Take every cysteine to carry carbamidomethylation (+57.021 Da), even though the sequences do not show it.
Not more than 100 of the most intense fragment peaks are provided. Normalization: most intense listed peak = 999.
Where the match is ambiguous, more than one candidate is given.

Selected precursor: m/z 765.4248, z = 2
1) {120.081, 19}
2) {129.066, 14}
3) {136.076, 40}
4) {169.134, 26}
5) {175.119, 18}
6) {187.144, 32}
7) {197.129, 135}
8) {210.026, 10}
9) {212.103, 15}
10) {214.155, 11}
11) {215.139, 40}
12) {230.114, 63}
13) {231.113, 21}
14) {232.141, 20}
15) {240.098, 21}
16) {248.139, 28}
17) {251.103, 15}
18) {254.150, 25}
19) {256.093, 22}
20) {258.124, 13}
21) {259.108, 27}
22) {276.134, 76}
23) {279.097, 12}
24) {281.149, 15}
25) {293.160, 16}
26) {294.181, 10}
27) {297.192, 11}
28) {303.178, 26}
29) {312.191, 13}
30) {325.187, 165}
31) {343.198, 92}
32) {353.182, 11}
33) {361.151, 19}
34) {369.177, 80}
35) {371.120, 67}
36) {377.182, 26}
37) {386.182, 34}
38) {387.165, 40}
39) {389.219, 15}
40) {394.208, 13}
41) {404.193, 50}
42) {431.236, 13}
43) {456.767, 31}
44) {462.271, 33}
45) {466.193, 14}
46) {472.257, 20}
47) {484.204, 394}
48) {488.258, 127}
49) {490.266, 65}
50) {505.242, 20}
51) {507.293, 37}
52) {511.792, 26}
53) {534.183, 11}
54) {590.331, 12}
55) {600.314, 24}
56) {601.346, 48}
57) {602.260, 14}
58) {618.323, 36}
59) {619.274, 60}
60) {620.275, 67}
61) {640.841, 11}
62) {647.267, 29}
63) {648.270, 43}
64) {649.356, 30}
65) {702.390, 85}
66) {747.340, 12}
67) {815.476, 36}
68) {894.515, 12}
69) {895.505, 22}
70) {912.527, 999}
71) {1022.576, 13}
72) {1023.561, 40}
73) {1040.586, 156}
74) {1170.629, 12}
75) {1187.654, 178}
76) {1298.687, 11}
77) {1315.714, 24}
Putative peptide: LTQFQPLTIGQAGR (confidence 0.99)
Theoretical neutral mass: 1528.8362 Da | Mass error: -0.7 ppm | Matched intensity: 70% | Bonds covered: 12 of 13 | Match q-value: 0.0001 | Protein: tRNA uridine 5-carboxymethylaminomethyl modification enzyme MnmG (mnmG, Q55694) | Location: 596-609 | Precursor neutral mass: 1528.835 Da
Ion assignments:
120.081,imm. F
129.066,internal AG
175.119,y1
187.144,a2
197.129,b2-H2O
212.103,internal TQ-H2O
215.139,b2
230.114,internal TQ
232.141,y2
248.139,internal QF-CO
276.134,internal QF
294.181,internal PLT-H2O
303.178,y3
312.191,internal PLT
325.187,b3-H2O
343.198,b3
377.182,internal TQF
404.193,internal QFQ
431.236,y4
456.767,y9 2+
462.271,a4
472.257,b4-H2O
488.258,y5
490.266,b4
505.242,internal TQFQ
511.792,y10-H2O 2+
590.331,a5
600.314,b5-H2O
601.346,y6
618.323,b5
649.356,y12-H2O 2+
702.390,y7
815.476,y8
894.515,y9-H2O
895.505,y9-NH3
912.527,y9
1022.576,y10-H2O
1023.561,y10-NH3
1040.586,y10
1170.629,y11-NH3
1187.654,y11
1315.714,y12

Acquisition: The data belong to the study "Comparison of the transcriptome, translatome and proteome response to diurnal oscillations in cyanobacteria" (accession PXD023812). Origin (species): Synechocystis sp. PCC 6803 substr. GT-I. Experimental condition: strain: PCC 6803 substrain GT-I; material: cells; medium: BG-11; setting: turbidostat photobioreactor, artificial day-night light regime, 7% CO2. The digesting enzyme was trypsin. Spectra were acquired by HCD fragmentation; the instrument was Q Exactive HF.